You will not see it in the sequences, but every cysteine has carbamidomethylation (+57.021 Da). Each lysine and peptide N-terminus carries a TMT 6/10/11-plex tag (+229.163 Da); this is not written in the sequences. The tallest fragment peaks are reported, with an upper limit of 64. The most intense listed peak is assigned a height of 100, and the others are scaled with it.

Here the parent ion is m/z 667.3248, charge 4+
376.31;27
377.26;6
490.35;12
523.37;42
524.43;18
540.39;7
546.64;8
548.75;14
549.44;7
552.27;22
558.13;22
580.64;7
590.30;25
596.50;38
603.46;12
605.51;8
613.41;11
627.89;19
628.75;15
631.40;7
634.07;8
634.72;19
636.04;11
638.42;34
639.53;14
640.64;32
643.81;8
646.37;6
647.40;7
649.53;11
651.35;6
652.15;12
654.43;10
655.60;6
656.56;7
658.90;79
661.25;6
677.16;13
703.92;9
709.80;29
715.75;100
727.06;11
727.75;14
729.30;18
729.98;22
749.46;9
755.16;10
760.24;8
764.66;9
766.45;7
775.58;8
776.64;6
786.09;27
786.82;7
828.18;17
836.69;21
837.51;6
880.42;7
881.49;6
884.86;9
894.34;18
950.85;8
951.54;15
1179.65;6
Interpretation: YCCEHLLDHITN(deam)NQDFK - low; alternatively YCCEHLLDHITNN(deam)QDFK - very low
Same sequence; the site is what is uncertain.
Source protein: Protein phosphatase 1A (PPM1A, P35813)
Species: Homo sapiens
Measured neutral mass: 2665.270 Da
What each peak is (top candidate):
376.31;27 y1
377.26;6 y1 isotope
490.35;12 b5++
523.37;42 y2
524.43;18 y2 isotope
540.39;7 unknown
546.64;8 unknown
548.75;14 unknown
549.44;7 unknown
552.27;22 unknown
558.13;22 unknown
580.64;7 unknown
590.30;25 unknown
596.50;38 b12+++ or y8-H2O++
603.46;12 b7++
605.51;8 y8++
613.41;11 unknown
627.89;19 unknown
628.75;15 unknown
631.40;7 unknown
634.07;8 unknown
634.72;19 unknown
636.04;11 unknown
638.42;34 y3
639.53;14 y3 isotope
640.64;32 unknown
643.81;8 unknown
646.37;6 unknown
647.40;7 unknown
649.53;11 unknown
651.35;6 unknown
652.15;12 y14+++ or b8-H2O++
654.43;10 unknown
655.60;6 unknown
656.56;7 unknown
658.90;79 unknown
661.25;6 unknown
677.16;13 b14+++
703.92;9 unknown
709.80;29 unknown
715.75;100 b15+++
727.06;11 unknown
727.75;14 unknown
729.30;18 b9++
729.98;22 unknown
749.46;9 y4-NH3
755.16;10 unknown
760.24;8 unknown
764.66;9 b16+++
766.45;7 y4
775.58;8 unknown
776.64;6 unknown
786.09;27 b10++
786.82;7 unknown
828.18;17 unknown
836.69;21 b11++
837.51;6 unknown
880.42;7 y5
881.49;6 unknown
884.86;9 unknown
894.34;18 b12++
950.85;8 unknown
951.54;15 unknown
1179.65;6 unknown

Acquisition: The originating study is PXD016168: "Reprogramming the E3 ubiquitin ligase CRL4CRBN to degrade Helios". Organism: Homo sapiens. Recorded for this sample: run type: fraction series; strain: Jurkat; material: cells; health: T-cell acute lymphoblastic leukemia cell line; time: 4 hours; tmt channels: vehicle (DMSO) x3, ALV1 1 µM, ALV2 1 µM; fraction: 11. Proteolytic enzyme: trypsin. Fragmentation was carried out by CID, with Orbitrap Fusion Lumos as the instrument. MS2 resolution: low (0.5 m/z tolerance).